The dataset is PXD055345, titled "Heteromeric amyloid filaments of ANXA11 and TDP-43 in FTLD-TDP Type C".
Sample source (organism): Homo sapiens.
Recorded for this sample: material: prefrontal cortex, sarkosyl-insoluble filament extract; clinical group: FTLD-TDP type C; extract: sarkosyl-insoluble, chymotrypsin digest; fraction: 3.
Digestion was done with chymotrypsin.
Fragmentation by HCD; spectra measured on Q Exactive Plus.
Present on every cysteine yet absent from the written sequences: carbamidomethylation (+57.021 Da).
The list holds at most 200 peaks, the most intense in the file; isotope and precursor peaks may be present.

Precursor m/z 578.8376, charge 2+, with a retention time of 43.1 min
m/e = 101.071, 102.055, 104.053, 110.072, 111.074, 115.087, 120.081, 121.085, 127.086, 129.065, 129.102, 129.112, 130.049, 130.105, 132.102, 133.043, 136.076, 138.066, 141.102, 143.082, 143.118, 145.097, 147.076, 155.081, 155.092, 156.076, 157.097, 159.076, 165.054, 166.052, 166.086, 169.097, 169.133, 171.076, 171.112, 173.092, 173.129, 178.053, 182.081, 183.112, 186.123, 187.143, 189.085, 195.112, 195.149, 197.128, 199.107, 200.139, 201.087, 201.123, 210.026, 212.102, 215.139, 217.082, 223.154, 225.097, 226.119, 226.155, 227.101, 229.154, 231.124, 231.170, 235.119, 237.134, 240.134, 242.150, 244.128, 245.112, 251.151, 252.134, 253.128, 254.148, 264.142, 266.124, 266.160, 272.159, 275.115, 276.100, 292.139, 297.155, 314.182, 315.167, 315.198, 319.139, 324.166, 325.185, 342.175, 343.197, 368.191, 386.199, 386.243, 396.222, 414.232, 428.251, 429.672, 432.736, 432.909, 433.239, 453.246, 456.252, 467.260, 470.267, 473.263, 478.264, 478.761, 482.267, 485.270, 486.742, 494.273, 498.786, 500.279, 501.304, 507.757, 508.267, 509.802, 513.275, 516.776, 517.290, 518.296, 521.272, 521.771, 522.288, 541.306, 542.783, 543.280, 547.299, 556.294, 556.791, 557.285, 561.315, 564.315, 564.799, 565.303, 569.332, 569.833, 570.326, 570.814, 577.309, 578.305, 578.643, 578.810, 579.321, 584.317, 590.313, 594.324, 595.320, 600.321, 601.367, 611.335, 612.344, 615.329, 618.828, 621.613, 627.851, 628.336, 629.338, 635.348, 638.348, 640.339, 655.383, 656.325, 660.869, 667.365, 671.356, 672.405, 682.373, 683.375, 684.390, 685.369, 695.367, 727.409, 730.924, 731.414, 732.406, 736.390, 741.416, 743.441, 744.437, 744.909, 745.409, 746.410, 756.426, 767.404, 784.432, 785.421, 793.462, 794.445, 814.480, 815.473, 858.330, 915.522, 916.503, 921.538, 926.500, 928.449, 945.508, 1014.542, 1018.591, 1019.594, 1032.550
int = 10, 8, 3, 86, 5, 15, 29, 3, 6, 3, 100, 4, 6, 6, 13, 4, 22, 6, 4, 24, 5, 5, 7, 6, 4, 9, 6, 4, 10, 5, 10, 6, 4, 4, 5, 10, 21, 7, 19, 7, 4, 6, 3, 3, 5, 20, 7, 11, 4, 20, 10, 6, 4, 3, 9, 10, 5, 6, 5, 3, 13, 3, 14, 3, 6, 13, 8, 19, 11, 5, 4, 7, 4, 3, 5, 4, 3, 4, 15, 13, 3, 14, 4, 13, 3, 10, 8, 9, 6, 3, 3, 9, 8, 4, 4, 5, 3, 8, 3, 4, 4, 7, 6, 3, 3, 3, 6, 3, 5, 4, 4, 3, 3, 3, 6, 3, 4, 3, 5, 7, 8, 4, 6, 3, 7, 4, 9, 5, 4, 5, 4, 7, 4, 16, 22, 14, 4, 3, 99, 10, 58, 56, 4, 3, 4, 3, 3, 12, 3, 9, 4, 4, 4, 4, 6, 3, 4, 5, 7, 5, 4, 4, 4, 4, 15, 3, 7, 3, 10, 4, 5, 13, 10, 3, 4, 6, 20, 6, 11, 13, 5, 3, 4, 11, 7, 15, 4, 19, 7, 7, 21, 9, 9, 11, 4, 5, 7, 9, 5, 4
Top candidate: AAVTAAAKGQGVL [almost certain]
Formula: C50H89N15O16
Calculated monoisotopic mass: 1155.6612 Da
Bond coverage: 10 of 12
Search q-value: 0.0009
Protein: Isoform 2 of Receptor expression-enhancing protein 2 (REEP2, Q9BRK0-2)
Organism: Homo sapiens
Neutral mass: 1155.661 Da
Cleavage: one end was not made by the enzyme
Ion assignments:
132.102: y1 +L
231.170: y2 +V
473.263: y5 +GQG
601.367: y6 +K
672.405: y7 +A
743.441: y8 +A
814.480: y9 +A
915.522: y10 +T
143.082: b2 +AA
242.150: b3 +V
343.197: b4 +T
414.232: b5 +A
485.270: b6 +A
684.390: b8 +AK
741.416: b9 +G
926.500: b11 +QG
456.252: y5-NH3
655.383: y7-NH3
498.786: y11-H2O++
325.185: b4-H2O
396.222: b5-H2O
467.260: b6-H2O
667.365: b8-NH3
115.087: a2
569.833: parent-H2O++
570.326: parent-NH3++
226.119: TAA-H2O internal
244.128: TAA internal
254.148: AVT-H2O internal
272.159: AVT internal
314.182: KGQ internal
315.167: TAAA internal
342.175: GQGV internal
101.071: immonium Q